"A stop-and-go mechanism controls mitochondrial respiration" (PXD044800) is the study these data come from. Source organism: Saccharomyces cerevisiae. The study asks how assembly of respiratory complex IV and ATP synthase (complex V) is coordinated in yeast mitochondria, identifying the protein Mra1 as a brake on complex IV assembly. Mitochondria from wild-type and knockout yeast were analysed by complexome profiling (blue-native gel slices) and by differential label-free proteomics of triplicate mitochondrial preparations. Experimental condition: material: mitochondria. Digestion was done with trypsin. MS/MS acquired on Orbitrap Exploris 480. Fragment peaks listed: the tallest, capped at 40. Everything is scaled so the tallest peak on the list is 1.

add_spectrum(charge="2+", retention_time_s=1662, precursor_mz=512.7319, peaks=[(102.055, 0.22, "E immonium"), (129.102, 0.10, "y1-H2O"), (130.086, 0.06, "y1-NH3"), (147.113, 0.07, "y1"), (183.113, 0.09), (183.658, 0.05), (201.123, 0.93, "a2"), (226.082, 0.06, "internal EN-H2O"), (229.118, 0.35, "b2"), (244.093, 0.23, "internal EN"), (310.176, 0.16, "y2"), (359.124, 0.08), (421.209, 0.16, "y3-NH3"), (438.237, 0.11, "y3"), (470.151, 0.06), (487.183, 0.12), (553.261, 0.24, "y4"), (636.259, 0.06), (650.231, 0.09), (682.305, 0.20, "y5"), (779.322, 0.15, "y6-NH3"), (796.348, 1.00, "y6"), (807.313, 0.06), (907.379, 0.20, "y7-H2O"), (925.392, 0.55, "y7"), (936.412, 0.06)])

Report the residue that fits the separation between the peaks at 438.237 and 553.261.
The gap equals 115.024 and corresponds to aspartate (D), which has a residue mass of 115.027.

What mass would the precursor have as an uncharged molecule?
Take the m/z, subtract 1.00728, multiply what remains by 2, and you get 1023.449 Da.

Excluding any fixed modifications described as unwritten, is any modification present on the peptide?
No, nothing to report.

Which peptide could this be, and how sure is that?
VENEDQYK 99%